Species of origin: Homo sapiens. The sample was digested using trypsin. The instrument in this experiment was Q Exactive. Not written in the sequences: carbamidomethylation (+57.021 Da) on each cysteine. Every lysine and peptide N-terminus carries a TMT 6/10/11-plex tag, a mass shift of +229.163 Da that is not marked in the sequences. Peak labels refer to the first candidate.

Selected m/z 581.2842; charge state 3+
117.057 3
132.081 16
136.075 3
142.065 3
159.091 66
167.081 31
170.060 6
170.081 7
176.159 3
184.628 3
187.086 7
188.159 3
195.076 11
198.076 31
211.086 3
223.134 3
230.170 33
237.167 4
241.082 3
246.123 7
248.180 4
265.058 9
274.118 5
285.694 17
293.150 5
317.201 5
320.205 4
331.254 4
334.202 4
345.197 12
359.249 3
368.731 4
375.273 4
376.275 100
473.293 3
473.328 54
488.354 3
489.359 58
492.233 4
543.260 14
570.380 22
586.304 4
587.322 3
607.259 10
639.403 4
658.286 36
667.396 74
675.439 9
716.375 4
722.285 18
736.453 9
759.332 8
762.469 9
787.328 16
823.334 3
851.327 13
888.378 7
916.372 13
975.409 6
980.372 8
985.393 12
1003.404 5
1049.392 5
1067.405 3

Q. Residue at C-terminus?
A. Lysine [K].

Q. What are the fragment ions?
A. 376.275 (y1+ +K) | 489.359 (y2+ +I) | 675.439 (y3+ +W) | 762.469 (y4+ +S) | 345.197 (b1+ +D) | 492.233 (b2+ +M[Oxidation]) | 607.259 (b3+ +D) | 722.285 (b4+ +D) | 851.327 (b5+ +E) | 980.372 (b6+ +E) | 1067.405 (b7+ +S) | 359.249 (y1-NH3+) | 543.260 (b3-CH4SO+) | 658.286 (b4-CH4SO+) | 787.328 (b5-CH4SO+) | 916.372 (b6-CH4SO+) | 1003.404 (b7-CH4SO+) | 1049.392 (b7-H2O+) | 317.201 (a1+) | 823.334 (a5+) | 159.091 (immonium W) | 230.170 (whole tag)

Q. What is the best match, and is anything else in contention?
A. DM[Oxidation]DDEESWIK (prob. 99%)